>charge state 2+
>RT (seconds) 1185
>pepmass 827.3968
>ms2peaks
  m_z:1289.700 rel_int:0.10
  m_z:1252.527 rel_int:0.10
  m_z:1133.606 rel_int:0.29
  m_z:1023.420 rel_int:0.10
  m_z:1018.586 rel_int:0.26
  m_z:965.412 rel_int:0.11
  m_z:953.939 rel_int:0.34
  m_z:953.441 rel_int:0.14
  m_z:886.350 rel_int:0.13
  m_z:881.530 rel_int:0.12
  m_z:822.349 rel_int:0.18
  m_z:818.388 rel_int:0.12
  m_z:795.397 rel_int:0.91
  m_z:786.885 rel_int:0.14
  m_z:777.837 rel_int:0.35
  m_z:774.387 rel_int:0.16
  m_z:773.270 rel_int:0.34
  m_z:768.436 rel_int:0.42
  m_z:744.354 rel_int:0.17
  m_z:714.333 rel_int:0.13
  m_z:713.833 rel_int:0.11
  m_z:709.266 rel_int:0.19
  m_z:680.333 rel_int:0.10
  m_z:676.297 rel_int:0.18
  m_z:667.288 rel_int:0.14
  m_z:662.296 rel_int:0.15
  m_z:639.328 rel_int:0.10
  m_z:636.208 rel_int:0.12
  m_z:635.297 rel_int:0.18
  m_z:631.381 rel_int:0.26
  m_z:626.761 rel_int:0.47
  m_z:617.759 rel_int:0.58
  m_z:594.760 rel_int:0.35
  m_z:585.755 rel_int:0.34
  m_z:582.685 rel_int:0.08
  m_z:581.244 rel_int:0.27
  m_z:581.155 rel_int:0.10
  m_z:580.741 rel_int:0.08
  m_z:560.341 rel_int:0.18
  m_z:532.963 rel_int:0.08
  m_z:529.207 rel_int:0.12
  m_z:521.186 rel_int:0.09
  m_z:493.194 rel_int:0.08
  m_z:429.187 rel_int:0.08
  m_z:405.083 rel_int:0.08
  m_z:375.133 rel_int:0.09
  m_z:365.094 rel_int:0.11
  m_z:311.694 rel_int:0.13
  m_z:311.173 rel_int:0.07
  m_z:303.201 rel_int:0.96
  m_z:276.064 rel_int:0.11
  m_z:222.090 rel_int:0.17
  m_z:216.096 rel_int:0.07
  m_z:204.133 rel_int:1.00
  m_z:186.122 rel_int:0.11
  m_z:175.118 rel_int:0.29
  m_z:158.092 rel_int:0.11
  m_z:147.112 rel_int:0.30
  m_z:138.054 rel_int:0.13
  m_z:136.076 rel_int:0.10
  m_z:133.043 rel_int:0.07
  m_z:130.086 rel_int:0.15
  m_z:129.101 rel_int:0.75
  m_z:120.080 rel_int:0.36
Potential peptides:
1) (+57.02)-M(+15.99)C(+57.02)GVDHIHAGTVVGK, probability 0.70
Matched peaks:
* 129.101 = y1-H2O
* 130.086 = y1-NH3
* 133.043 = immonium C(cam)
* 147.112 = y1
* 186.122 = y2-H2O
* 204.133 = y2
* 303.201 = y3
* 365.094 = b2
* 521.186 = b4
* 560.341 = y6
* 617.759 = b11-H2O^2+
* 626.761 = b11^2+
* 631.381 = y7
* 636.208 = b5
* 667.288 = b12-H2O^2+
* 676.297 = b12^2+
* 768.436 = y8
* 773.270 = b6
* 795.397 = precursor-CH4SO^2+
* 818.388 = precursor-H2O^2+
* 881.530 = y9
* 886.350 = b7
* 1018.586 = y10
* 1023.420 = b8
* 1133.606 = y11
* 1252.527 = b11
* 1289.700 = y13

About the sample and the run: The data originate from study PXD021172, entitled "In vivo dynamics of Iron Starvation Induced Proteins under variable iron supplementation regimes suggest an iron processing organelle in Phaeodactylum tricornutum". The sample under study is from Phaeodactylum tricornutum. Sample details: material: cells. Protease: trypsin. Measured on Q Exactive Plus.